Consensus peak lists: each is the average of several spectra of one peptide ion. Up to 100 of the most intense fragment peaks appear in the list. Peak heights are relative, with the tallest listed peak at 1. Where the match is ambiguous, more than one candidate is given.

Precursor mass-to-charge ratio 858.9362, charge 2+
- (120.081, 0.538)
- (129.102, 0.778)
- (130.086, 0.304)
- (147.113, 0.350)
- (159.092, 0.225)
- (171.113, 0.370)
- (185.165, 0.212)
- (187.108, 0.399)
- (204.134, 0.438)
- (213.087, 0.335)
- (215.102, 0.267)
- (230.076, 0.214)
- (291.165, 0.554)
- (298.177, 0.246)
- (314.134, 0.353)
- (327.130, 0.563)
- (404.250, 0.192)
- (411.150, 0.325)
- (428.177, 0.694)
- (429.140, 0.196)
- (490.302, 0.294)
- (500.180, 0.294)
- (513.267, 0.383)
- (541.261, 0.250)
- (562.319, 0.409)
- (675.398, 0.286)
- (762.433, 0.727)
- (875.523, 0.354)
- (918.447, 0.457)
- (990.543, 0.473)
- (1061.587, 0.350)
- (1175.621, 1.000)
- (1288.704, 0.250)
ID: TPDNIN[Deamidated]ADISLGTLSGK (medium, 70%); or TPDN[Deamidated]INADISLGTLSGK (very low, 30%)
Too few site-determining ions to place the modification firmly.
From protein: Protease 7 (ompT, P09169)
Protein positions: 28-44
Taxon: Escherichia coli
Interpreted peaks (first sequence):
  129.102 y1-H2O
  130.086 y1-NH3
  147.113 y1
  171.113 a2
  187.108 y2-NH3
  204.134 y2
  213.087 int(PD)
  230.076 int(DN)
  291.165 y3
  314.134 b3
  327.130 int(PDN)
  404.250 y4
  411.150 b4-NH3
  428.177 b4
  513.267 a5
  541.261 b5
  562.319 y6
  675.398 y7
  762.433 y8
  875.523 y9
  990.543 y10
  1061.587 y11

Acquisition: Sample: Escherichia coli. Fragment ions were generated by HCD.